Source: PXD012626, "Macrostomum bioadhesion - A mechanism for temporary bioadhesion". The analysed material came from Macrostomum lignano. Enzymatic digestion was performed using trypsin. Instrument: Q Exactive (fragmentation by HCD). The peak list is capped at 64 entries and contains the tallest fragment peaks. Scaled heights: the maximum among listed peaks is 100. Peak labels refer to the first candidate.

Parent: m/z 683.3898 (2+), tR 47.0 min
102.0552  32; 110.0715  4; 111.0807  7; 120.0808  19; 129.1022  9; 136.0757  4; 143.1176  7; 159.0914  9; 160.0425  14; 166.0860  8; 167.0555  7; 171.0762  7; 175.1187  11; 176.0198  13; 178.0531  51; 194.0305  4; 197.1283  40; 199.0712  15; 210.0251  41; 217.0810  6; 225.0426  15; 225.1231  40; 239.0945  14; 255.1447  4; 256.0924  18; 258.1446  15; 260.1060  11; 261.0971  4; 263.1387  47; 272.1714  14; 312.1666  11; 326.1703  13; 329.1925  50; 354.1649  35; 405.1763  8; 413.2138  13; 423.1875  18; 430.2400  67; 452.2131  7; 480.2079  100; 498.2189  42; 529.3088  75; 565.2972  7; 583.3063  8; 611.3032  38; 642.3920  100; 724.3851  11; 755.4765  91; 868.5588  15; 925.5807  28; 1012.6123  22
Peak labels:
ion	m/z
immonium E	102.0552
y(1)	175.1187
a(2)	197.1283
int ES-18	199.0712
int ES	217.0810
b(2)	225.1231
y(2)-17	255.1447
int SGL	258.1446
y(2)	272.1714
y(3)-17	312.1666
a(3)	326.1703
y(3)	329.1925
b(3)	354.1649
y(4)-17	413.2138
b(4)-18	423.1875
y(4)	430.2400
b(5)-18	480.2079
b(5)	498.2189
y(5)	529.3088
a(6)	583.3063
b(6)	611.3032
y(6)	642.3920
b(7)	724.3851
y(7)	755.4765
y(8)	868.5588
y(9)	925.5807
y(10)	1012.6123
Best match: (pyro)-QLESGLLLVTGPR, very strong
Elemental formula: C61H104N16O19; Theoretical neutral mass: 1364.7664 Da; Bond coverage: 11 of 12; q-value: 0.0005